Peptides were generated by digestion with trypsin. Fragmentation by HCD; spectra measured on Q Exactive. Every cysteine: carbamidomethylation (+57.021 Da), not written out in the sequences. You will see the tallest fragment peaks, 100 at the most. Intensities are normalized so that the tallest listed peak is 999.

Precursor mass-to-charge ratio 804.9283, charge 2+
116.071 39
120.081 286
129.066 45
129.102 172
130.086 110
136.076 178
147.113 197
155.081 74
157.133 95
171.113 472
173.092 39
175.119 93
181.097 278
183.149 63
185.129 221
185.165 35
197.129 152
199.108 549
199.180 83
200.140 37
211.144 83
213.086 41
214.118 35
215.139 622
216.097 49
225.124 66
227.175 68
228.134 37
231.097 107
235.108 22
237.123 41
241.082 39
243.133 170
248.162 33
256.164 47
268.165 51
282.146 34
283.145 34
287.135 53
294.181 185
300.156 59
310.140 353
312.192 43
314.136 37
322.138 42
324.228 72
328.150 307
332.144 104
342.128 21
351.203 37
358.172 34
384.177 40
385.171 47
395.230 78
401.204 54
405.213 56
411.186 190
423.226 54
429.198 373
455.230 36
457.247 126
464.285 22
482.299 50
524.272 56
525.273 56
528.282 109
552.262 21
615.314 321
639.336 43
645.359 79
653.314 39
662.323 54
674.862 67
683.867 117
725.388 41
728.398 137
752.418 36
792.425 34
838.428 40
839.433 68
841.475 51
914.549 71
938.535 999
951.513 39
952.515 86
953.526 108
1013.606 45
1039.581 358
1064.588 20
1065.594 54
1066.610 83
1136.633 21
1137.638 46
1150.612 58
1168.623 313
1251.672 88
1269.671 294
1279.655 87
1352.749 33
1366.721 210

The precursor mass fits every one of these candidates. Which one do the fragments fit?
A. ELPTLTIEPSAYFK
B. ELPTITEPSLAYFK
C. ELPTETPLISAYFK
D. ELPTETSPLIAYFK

Candidate C, ELPTETPLISAYFK.

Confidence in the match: 0.99
Assignments:
147.113	y1
294.181	y2
457.247	y3
528.282	y4
615.314	y5
728.398	y6
841.475	y7
938.535	y8
1039.581	y9
1168.623	y10
1269.671	y11
1366.721	y12
683.867	y12^2
243.133	b2
129.102	y1-18
130.086	y1-17
1150.612	y10-18
1251.672	y11-18
674.862	y12-18^2
225.124	b2-18
423.226	b4-18
552.262	b5-18
653.314	b6-18
215.139	a2
312.192	a3
171.113	internal PT-28
181.097	internal PT-18
183.149	internal LP-28
199.108	internal PT
199.180	internal LI-28
211.144	internal LP
213.086	internal TE-18
227.175	internal LI
231.097	internal TE
235.108	internal AY
310.140	internal PTE-18
314.136	internal TET-18
322.138	internal SAY
324.228	internal PLI
328.150	internal PTE
332.144	internal TET
429.198	internal PTET
482.299	internal PLISA
639.336	internal PTETPL
645.359	internal PLISAY
120.081	immonium F
136.076	immonium Y